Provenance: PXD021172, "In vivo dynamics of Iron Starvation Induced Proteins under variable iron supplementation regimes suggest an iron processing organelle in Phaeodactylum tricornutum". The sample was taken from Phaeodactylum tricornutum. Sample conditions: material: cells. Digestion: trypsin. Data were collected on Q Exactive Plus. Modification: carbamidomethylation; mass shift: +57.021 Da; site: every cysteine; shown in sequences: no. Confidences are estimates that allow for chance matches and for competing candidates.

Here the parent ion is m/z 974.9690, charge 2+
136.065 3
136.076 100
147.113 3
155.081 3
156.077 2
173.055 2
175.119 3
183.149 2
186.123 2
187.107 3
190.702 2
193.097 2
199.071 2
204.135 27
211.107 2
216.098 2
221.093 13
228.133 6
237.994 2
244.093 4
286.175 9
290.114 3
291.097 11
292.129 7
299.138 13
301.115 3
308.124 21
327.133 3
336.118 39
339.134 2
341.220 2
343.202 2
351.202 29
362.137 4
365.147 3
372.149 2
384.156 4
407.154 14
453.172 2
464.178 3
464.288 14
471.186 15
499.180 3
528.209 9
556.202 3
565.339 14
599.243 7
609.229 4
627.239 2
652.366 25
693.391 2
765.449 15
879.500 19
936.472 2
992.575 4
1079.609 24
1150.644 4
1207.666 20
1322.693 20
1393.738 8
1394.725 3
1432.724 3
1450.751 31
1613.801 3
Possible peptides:
1. N(deam)GYYGADGASLNLSTLFGK (0.98)
Precursor mass error: +1.0 ppm
Intensity explained: 88%
Backbone bonds with an ion: 17 of 18
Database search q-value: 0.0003
From protein: Rab GDP dissociation inhibitor (PTTT1_LOCUS21044, A0A8J9S678)
Observed mass: 1947.923 Da
Residues the ladder does not order: N1-G2
Matched peaks:
136.076: Imm-Y
147.113: y1
173.055: b2
186.123: y2-H2O
187.107: y2-NH3
193.097: GY-CO internal
204.135: y2
216.098: GAS internal
221.093: GY internal
228.133: LN internal
244.093: GAD internal
292.129: YGA internal
299.138: YY-CO internal
301.115: GADG internal
308.124: a3
327.133: YY internal
336.118: b3
341.220: LNL internal
351.202: y3
384.156: GYY internal
407.154: YGAD internal
464.288: y4
471.186: a4
499.180: b4
528.209: a5
556.202: b5
565.339: y5
599.243: a6
609.229: b6-H2O
627.239: b6
652.366: y6
765.449: y7
879.500: y8
992.575: y9
1079.609: y10
1150.644: y11
1207.666: y12
1322.693: y13
1393.738: y14
1450.751: y15
1613.801: y16